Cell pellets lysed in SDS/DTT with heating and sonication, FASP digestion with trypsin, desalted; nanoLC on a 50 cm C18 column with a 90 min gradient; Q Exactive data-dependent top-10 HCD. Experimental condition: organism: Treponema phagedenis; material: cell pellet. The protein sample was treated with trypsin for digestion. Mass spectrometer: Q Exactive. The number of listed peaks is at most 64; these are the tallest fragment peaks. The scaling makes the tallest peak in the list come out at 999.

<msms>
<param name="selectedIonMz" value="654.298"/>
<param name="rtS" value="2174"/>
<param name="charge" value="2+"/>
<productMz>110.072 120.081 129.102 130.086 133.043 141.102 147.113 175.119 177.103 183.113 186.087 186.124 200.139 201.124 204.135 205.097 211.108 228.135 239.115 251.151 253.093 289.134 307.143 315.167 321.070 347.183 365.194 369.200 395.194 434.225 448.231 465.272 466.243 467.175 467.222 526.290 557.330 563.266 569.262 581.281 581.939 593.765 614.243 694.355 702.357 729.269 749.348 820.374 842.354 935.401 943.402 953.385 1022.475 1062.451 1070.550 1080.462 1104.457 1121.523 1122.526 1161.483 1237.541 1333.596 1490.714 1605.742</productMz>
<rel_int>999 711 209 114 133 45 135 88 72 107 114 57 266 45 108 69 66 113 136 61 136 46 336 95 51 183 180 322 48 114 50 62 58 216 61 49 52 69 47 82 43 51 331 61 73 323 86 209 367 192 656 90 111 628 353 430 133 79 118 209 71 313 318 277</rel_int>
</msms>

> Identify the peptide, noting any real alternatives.
NLHTIDFC(+57.02)C(+57.02)K
Conf.: 99%
Other candidates: none

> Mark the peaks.
110.072,imm(H)
120.081,imm(F)
129.102,y1-H2O
130.086,y1-NH3
133.043,imm(C(cam))
147.113,y1
200.139,a2
211.108,b2-NH3
228.135,b2
239.115,int. HT
251.151,int. LH
289.134,y2-H2O
307.143,y2
321.070,int. C(+57.02)C(+57.02)
347.183,b3-H2O
365.194,b3
448.231,b4-H2O
466.243,b4
467.175,y3
467.222,int. HTID
614.243,y4
694.355,b6
729.269,y5
842.354,y6
943.402,y7
1062.451,y8-H2O
1080.462,y8
1161.483,b9